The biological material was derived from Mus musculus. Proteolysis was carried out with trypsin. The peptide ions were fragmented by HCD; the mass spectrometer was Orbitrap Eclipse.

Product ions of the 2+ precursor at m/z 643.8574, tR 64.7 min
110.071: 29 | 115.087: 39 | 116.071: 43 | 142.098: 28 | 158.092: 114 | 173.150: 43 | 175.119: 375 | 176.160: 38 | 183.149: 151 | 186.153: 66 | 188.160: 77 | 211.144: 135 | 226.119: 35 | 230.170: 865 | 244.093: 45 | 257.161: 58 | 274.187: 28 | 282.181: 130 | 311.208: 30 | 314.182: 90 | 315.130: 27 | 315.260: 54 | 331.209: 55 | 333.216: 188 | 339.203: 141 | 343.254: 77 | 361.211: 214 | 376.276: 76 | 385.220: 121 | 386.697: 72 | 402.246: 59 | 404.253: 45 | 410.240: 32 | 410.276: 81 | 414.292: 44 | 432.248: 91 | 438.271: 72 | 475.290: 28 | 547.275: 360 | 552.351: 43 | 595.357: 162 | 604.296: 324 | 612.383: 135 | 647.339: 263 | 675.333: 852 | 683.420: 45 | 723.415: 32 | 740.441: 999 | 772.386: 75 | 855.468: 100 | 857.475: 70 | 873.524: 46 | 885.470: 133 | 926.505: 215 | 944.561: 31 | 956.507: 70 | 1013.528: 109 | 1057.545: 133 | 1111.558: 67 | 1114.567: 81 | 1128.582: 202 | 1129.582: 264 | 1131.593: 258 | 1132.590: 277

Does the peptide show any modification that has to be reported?
Yes, it bears a TMT 6/10/11-plex tag on the N-terminus.

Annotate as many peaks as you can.
y1-NH3	158.092
y1	175.119
internal PL-CO	183.149
internal PL	211.144
internal GAP	226.119
tag ion	230.170
internal ADG	244.093
y2-NH3	257.161
y2	274.187
internal APL	282.181
y3-NH3	314.182
internal ADGA	315.130
y3	331.209
a1	333.216
internal GAPL	339.203
b1	361.211
y4-NH3	385.220
y4	402.246
a2	404.253
b2	432.248
internal PLAGV	438.271
b3	547.275
y6-NH3	595.357
b4	604.296
y6	612.383
a5	647.339
b5	675.333
y7	683.420
y8-NH3	723.415
y8	740.441
b6	772.386
y9	855.468
a7	857.475
b7	885.470
y10	926.505
b8	956.507
b9	1013.528

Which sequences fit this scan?
[+229.1629]-MADGAPLAGVR, firm

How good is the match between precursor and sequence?
Computed m/z 643.8580, giving -1.0 ppm error.